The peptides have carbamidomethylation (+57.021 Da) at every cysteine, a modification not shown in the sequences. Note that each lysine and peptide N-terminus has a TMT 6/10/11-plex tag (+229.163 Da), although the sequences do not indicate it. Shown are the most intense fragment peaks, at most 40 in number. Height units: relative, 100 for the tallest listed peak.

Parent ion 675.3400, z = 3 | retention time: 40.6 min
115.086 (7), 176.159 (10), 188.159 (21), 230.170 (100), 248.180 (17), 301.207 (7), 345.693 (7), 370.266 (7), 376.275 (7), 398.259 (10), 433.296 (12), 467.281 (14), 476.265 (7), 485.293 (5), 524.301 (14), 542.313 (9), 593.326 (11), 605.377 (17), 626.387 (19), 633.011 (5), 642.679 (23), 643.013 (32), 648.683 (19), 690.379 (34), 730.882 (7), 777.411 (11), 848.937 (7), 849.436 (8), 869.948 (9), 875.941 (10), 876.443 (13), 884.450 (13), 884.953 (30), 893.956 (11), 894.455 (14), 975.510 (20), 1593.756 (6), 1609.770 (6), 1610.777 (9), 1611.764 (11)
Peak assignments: 376.275 [y1 +K] | 433.296 [y2 +G] | 593.326 [y3 +C] | 690.379 [y4 +P] | 345.693 [y4++] | 777.411 [y5 +S] | 975.510 [y7 +PT] | 398.259 [b2 +PA] | 485.293 [b3 +S] | 542.313 [b4 +G] | 467.281 [b3-H2O] | 524.301 [b4-H2O] | 476.265 [b8-H3PO4++] | 370.266 [a2] | 642.679 [precursor-H3PO4+++] | 230.170 [intact tag] | 643.013 [precursor-H3PO4+++ isotope]
Proposed sequence: PASGPS(+79.97)SRPTSPCGK
Confidence: low
Could also be: PASGPSS(+79.97)RPTSPCGK (very low); PAS(+79.97)GPSSRPTSPCGK (very low)
From protein: Nuclear factor of activated T-cells, cytoplasmic 3 (NFATC3, Q12968)
Residues: 259-273
Protein's organism: Homo sapiens
Measured neutral mass: 2022.998 Da

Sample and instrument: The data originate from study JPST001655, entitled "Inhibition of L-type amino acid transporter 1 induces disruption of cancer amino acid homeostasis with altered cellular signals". Derived from Homo sapiens. Digestion: trypsin. The instrument in this experiment was Q Exactive.